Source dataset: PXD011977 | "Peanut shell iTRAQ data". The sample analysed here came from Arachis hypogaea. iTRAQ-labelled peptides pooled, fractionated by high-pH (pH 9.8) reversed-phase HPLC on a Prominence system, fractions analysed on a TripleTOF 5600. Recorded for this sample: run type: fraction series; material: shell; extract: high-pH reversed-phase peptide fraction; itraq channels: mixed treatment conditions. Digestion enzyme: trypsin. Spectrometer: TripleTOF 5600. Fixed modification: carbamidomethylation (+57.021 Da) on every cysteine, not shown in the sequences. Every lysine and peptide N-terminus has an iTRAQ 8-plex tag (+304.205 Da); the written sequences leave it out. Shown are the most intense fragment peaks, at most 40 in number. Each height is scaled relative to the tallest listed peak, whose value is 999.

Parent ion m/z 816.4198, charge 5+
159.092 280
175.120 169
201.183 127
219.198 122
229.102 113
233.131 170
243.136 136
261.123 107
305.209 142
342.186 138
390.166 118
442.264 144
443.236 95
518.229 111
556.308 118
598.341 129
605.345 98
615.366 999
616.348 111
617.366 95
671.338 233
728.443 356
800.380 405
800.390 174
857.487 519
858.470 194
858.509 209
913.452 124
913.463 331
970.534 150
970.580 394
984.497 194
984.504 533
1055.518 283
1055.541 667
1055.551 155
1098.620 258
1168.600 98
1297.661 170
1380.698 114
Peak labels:
- 175.120: y1 +R
- 615.366: y5
- 728.443: y6 +I
- 857.487: y7 +E
- 970.580: y8 +I
- 1098.620: y9 +Q
- 1055.551: y25+++
- 442.264: b1 +H
- 556.308: b2 +N
- 671.338: b3 +D
- 800.380: b4 +E
- 913.463: b5 +L
- 984.504: b6 +A
- 1055.541: b7 +A
- 1168.600: b8 +L
- 1297.661: b9 +E
- 598.341: y5-NH3
- 1380.698: b10-H2O
- 229.102: internal-PM
- 261.123: internal-PY
- 390.166: internal-PYE
- 159.092: imm W
- 305.209: intact tag
Possible peptides: {"HNDELAALETWDN[+0.9840]GKPYEQSAQIEIPMLVR selected as M+1": "likely", "HNDELAALETWDN[+0.9840]GKPYEQ[+0.9840]SAQIEIPMLVR": "long shot"}
The 1 Da shift has two readings: isotope or deamidation.